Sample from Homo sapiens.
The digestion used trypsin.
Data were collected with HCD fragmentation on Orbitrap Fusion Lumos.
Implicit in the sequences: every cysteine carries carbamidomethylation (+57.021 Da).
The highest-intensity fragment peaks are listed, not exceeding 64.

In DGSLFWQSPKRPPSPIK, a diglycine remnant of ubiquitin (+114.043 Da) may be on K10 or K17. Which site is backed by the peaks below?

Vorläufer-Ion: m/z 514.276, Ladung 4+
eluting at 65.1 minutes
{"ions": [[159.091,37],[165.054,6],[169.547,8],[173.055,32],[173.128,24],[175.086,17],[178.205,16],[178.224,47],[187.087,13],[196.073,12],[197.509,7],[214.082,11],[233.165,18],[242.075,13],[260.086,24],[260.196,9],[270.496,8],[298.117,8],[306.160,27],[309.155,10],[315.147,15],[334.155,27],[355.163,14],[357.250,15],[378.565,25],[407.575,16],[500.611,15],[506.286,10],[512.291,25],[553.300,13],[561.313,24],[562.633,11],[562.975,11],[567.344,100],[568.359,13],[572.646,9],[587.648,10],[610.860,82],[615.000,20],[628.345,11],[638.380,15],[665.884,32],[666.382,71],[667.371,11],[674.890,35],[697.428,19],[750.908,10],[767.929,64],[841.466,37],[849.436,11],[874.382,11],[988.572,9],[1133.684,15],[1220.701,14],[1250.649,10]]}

On the basis of y3 at 357.250, y6 at 638.380 and b14++ at 849.436, the site that fits is K10, not K17. The modified residue is K10: DGSLFWQSPK[GG]RPPSPIK.

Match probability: 99%
Matched peaks: imm. W 159.091; b2 173.055; b3-H2O 242.075; b3 260.086; y2 260.196; internal-FW-CO 306.160; internal-WQ 315.147; internal-FW 334.155; b4-H2O 355.163; y3 357.250; y9+++ 378.565; y10+++ 407.575; y12+++ 512.291; y13+++ 561.313; y9++ 567.344; y10++ 610.860; y6 638.380; y11-H2O++ 665.884; y11-NH3++ 666.382; y11++ 674.890; y12++ 767.929; y13++ 841.466; b14++ 849.436; y9 1133.684; y10 1220.701